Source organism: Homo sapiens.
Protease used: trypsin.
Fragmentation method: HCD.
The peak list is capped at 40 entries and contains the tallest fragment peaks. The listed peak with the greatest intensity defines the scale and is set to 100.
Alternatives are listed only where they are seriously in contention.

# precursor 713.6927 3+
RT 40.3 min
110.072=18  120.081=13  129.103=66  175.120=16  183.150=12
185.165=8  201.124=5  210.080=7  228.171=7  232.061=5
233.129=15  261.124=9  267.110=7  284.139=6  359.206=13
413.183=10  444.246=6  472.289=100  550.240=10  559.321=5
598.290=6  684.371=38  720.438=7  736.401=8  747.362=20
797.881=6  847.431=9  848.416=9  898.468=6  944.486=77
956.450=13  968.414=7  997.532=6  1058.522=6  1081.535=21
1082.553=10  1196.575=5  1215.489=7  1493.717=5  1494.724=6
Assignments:
| m/z | ion |
|---|---|
| 175.120 | y1 +R |
| 359.206 | y3 +PS |
| 472.289 | y4 +L |
| 684.371 | y6 +PD |
| 847.431 | y7 +Y |
| 944.486 | y8 +P |
| 1081.535 | y9 +H |
| 1493.717 | y12 +PWE |
| 747.362 | y12^2 |
| 797.881 | y13^2 +T |
| 848.416 | y14^2 +T |
| 956.450 | y16^2 +TN[+0.9840] |
| 228.171 | b2 +KV |
| 444.246 | b4 +TN[+0.9840] |
| 1058.522 | b9 |
| 598.290 | b10^2 +H |
| 201.124 | int(VT) |
| 233.129 | int(PY-CO) |
| 261.124 | int(PY) |
| 267.110 | int(EH) |
| 284.139 | int(PW) |
| 413.183 | int(PWE) |
| 550.240 | int(PWEH) |
| 110.072 | immonium H |
| 1494.724 | y12 13C |
Best match: KVTN[+0.9840]TTPWEHPYPDLPSR [99%]
Modified residues: deamidation on N4
Formula: C97H143N25O30
Mass error: +6.1 ppm
Matched intensity: 72%
Bonds covered: 11 of 17
Residues whose order the peaks leave open: K1-V2, T3-N4, P7-E9, P13-D14, P16-S17